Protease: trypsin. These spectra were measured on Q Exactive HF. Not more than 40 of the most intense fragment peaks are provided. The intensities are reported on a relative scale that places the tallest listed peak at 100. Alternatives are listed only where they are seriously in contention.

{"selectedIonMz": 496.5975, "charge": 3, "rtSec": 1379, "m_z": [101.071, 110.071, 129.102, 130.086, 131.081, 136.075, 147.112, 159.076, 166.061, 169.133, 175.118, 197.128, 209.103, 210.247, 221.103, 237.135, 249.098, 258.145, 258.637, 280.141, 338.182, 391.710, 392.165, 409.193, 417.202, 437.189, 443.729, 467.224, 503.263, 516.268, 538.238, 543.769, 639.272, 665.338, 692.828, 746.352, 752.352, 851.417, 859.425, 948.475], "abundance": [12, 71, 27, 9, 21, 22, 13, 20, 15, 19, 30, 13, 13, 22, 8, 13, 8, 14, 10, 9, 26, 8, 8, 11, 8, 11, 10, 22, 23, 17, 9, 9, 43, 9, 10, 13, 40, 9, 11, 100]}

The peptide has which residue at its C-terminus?
Lysine, written K.

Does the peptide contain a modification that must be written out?
No, there is none to report.

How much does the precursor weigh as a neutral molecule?
Mass (neutral) 1486.771 Da, computed as (m/z − 1.00728) × 3.

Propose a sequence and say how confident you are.
VHAAHLLDQPMQK [99%]

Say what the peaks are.
101.071 → imm Q
110.071 → imm H
129.102 → y1-H2O
130.086 → y1-NH3
147.112 → y1
237.135 → b2
258.145 → y2-NH3
258.637 → b5(2+)
280.141 → int HAA
417.202 → int HAAH
503.263 → y4
516.268 → b5
746.352 → y6
859.425 → y7
Looks chimeric with: TGNQHPVLGDEYR (3+, m/z 495.91): b2 159.076, y1 175.118, y2 338.182, y3 467.224, b5 538.238, y5 639.272, y6 752.352, y8 948.475